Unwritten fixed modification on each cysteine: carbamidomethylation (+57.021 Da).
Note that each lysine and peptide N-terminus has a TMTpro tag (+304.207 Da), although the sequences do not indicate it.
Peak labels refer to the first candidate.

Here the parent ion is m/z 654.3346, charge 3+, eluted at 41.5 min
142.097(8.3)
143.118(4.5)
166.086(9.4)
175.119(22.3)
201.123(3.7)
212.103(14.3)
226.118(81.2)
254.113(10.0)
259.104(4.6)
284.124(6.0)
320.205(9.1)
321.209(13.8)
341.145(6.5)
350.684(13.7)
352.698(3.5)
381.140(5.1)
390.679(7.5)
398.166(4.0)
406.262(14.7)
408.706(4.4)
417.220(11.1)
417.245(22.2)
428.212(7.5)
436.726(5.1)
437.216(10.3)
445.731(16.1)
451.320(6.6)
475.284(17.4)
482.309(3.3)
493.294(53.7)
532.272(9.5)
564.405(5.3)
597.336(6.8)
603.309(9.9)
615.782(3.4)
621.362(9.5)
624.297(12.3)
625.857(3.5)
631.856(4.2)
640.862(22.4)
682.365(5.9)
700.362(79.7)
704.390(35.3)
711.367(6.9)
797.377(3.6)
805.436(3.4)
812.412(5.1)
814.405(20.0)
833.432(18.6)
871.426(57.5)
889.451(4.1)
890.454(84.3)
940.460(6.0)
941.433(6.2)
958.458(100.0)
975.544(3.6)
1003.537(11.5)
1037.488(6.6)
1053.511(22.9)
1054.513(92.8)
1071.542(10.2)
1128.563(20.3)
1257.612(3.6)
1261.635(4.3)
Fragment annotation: 175.119 y1 +R; 417.245 y3 +LE; 532.272 y4 +D; 603.309 y5 +A; 700.362 y6 +P; 350.684 y6(2+); 814.405 y7 +N; 871.426 y8 +G; 958.458 y9 +S; 1071.542 y10 +L; 1128.563 y11 +G; 1257.612 y12 +E; 406.262 b1 +T; 493.294 b2 +S; 704.390 b4 +PN; 833.432 b5 +E; 890.454 b6 +G; 1003.537 b7 +L; 1261.635 b10 +SGN; 797.377 y7-17; 941.433 y9-17; 1054.513 y10-17; 475.284 b2-18; 805.436 a5; 975.544 a7; 201.123 int. LS; 212.103 int. PN; 259.104 int. SGN; 284.124 int. PAD; 341.145 int. PNE; 398.166 int. PNEG
Proposed peptide: TSPNEGLSGNPADLER
How sure: firm
Elemental formula: C75[13C]7H134N22[15N]2O31
Monoisotopic mass: 1959.9822 Da
Precursor mass error: -0.1 ppm
Matched intensity: 69%
Bond coverage: 13 of 15
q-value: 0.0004
From protein: Plasma membrane calcium-transporting ATPase 1 (Atp2b1, G5E829)

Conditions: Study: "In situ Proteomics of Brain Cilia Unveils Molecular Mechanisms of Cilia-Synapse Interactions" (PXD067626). In terms of species, the sample is from Mus musculus. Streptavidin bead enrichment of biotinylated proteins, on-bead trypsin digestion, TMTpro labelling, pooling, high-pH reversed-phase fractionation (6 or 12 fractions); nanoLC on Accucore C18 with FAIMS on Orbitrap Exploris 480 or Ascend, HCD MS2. Recorded for this sample: extract: streptavidin-enriched biotinylated proteins; fraction: fraction 2. Peptides were generated by digestion with trypsin. Dissociation method: HCD.